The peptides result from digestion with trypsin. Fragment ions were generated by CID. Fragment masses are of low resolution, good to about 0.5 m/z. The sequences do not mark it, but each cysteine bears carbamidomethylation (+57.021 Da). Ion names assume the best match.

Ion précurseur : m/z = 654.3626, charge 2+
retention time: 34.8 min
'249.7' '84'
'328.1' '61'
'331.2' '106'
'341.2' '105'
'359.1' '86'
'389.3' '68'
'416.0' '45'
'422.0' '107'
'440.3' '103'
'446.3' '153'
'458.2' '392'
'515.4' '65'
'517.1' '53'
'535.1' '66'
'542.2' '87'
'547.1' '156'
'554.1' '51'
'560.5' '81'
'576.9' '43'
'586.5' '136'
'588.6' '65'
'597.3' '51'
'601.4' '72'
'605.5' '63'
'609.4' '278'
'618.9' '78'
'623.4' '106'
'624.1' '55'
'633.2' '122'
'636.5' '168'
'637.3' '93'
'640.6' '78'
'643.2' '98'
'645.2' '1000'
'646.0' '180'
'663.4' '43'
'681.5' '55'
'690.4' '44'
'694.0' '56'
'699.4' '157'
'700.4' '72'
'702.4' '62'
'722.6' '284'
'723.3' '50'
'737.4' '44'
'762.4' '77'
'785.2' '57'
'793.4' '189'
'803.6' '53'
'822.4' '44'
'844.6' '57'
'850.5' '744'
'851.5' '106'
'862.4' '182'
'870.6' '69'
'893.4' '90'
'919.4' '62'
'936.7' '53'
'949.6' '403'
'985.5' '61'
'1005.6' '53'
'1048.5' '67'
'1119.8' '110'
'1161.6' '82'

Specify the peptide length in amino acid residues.
Residues: 13.

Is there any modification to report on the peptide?
None.

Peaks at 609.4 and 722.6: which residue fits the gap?
A gap of 113.2 fits leucine or isoleucine (L/I), residue mass 113.1.

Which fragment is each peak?
y3 +EIK 389.3 | y4 +G 446.3 | y5 +Y 609.4 | y6 +I 722.6 | y7 +A 793.4 | y8 +G 850.5 | y9 +V 949.6 | y11 +GL 1119.8 | y11²⁺ 560.5 | b4 359.1 | b5 +V 458.2 | b6 +G 515.4 | b7 +A 586.5 | b8 +I 699.4 | b9 +Y 862.4 | b10 +G 919.4 | b11 +E 1048.5 | b12 +I 1161.6 | b4-H2O 341.2 | b5-H2O 440.3 | b8-H2O 681.5 | b9-H2O 844.6 | a4 331.2 | p-H2O²⁺ 645.2 | b8+i 700.4 | y8+i 851.5

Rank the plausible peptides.
TSGLVGAIYGEIK
Confidence in the match: almost certain, 99%